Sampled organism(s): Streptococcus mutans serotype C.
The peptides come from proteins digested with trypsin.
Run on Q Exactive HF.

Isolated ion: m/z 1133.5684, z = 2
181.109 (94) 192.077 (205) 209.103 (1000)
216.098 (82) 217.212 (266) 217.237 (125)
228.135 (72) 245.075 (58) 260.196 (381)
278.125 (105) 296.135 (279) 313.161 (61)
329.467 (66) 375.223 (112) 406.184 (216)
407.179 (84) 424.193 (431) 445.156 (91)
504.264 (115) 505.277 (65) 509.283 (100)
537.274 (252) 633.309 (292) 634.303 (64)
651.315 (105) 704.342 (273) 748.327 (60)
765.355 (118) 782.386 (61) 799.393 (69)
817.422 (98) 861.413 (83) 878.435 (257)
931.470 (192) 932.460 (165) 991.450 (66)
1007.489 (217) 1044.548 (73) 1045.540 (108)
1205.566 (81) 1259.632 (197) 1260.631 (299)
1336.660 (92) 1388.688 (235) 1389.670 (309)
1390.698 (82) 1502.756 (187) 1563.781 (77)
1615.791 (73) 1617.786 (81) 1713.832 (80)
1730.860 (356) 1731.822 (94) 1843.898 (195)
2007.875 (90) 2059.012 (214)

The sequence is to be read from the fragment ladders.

Converting the precursor at m/z 1133.5684 (2+) to neutral mass gives 2265.122 Da.

y series, reading in from the C-terminus, initial value water plus a proton (19.018):
y2 260.196: +241.178 = a mass that would fit K + L/I
y3 375.223: +115.027 = D
y4 504.264: +129.041 = E
y5 633.309: +129.045 = E
y6 704.342: +71.033 = A
y7 817.422: +113.080 = L/I
y8 931.470: +114.048 = N
y9 1044.548: +113.078 = L/I
y11 1259.632: +215.084 = a mass that would fit N + T, or Q + S
y12 1388.688: +129.056 = E
MH+ minus the last y ion: 877.44 = unidentified residues

b series | from N-terminus | start H+ (1.007):
b2 209.103: +208.096 = a mass that would fit A + H
b3 296.135: +87.032 = S
b4 424.193: +128.058 = Q
b5 537.274: +113.081 = L/I
b6 651.315: +114.041 = N
b7 765.355: +114.040 = N
b8 878.435: +113.080 = L/I
b9 1007.489: +129.054 = E

Combined: [gap 208.096]SQLNNLE[gap 215.084]LNLAEED[gap 241.178]. These steps give only the mass of each gap. L is written for L/I.

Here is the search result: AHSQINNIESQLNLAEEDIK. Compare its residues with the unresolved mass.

AH accounts for the 208.096 gap (calc. 208.096).
SQ accounts for the 215.084 gap (calc. 215.091).
IK accounts for the 241.178 gap (calc. 241.179).
The peptide's calculated mass is 2265.124 Da.

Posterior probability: 0.99
Annotated peaks:
  181.109 a2
  209.103 b2
  216.098 internal-SQ
  228.135 internal-IN
  245.075 internal-ED
  260.196 y2
  278.125 b3-H2O
  296.135 b3
  375.223 y3
  406.184 b4-H2O
  424.193 b4
  445.156 internal-AEED
  504.264 y4
  509.283 a5
  537.274 b5
  633.309 y5
  634.303 b6-NH3
  651.315 b6
  704.342 y6
  748.327 b7-NH3
  765.355 b7
  799.393 y14-H2O++
  817.422 y7
  861.413 b8-NH3
  878.435 b8
  931.470 y8
  1007.489 b9
  1044.548 y9
  1205.566 b11-NH3
  1259.632 y11
  1260.631 y11 isotope
  1388.688 y12
  1615.791 y14